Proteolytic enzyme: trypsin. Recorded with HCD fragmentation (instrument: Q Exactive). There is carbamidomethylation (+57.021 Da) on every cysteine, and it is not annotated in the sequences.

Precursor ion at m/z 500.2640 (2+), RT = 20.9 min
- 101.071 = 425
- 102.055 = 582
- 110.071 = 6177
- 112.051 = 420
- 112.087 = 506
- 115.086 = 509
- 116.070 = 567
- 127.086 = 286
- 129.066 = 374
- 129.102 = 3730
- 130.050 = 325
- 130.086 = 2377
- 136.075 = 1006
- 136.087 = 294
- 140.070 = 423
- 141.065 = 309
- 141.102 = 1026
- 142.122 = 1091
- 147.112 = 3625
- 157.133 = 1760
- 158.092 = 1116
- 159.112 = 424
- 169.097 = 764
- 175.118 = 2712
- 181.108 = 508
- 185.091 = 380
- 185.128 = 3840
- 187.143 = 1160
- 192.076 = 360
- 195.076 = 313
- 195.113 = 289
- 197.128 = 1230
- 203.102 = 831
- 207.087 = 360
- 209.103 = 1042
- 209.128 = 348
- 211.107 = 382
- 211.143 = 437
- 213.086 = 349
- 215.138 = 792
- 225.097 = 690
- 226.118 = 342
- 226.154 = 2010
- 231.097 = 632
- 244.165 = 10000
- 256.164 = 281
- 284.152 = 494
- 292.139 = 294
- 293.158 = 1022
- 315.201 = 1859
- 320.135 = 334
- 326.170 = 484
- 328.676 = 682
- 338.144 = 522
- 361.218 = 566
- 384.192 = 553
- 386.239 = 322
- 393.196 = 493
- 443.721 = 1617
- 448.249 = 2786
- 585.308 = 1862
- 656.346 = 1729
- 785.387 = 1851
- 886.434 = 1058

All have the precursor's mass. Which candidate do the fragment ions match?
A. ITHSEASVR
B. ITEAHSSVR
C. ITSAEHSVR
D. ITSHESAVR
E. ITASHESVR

Answer B: ITEAHSSVR. Matched ions (b and y): 7 for A, 12 for B, 7 for C, 6 for D and 7 for E.

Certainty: confident, 99%
Assigned peaks: y1 = 175.118, y3 = 361.218, y4 = 448.249, y5 = 585.308, y5^2 = 293.158, y6 = 656.346, y6^2 = 328.676, y7 = 785.387, y7^2 = 393.196, y8 = 886.434, y8^2 = 443.721, b2 = 215.138, y1-NH3 = 158.092, y5-H2O^2 = 284.152, y7-H2O^2 = 384.192, b2-H2O = 197.128, b3-H2O = 326.170, a2 = 187.143, int. EAH-H2O = 320.135, int. EAH = 338.144, E immonium = 102.055, H immonium = 110.071, R-NH3 immonium = 112.087